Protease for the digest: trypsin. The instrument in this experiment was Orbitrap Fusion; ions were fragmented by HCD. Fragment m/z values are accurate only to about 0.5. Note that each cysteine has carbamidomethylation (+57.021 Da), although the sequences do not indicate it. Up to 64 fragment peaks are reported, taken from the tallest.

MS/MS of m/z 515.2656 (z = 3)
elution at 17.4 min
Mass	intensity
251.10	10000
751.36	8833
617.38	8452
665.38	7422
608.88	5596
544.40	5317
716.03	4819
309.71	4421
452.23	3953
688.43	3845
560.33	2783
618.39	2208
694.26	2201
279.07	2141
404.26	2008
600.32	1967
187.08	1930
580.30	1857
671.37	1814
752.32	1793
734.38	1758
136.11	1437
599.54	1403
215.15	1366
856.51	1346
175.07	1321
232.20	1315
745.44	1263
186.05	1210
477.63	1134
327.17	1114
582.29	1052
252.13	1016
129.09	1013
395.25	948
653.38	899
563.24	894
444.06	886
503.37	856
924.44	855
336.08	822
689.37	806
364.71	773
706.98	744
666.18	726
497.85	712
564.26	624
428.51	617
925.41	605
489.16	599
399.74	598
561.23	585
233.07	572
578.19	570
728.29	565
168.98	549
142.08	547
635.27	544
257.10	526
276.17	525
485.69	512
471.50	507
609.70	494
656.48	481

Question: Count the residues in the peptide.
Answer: The peptide is 17 residues long.

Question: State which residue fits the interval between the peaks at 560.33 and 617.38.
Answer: The gap comes to 57.05. The residue that fits is glycine (G), residue mass 57.02.

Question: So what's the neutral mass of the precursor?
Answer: Using (m/z − 1.00728) × 3, the mass is 1542.775 Da.

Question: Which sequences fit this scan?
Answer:
#1 APAGTTTAGQAGGVQTR	strong
#2 APAGTATTGQAGGVQTR	very weak

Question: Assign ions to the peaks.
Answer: 617.38 y6; 688.43 y7; 560.33 y5; 618.39 y6 M+1; 404.26 y3; 600.32 b7; 671.37 b8; 856.51 b10; 175.07 y1; 327.17 b8-H2O 2+; 582.29 b7-H2O; 503.37 y4; 689.37 y7 M+1; 364.71 b9 2+; 399.74 y8-H2O 2+; 561.23 y5 M+1; 728.29 b9; 168.98 b2; 276.17 y2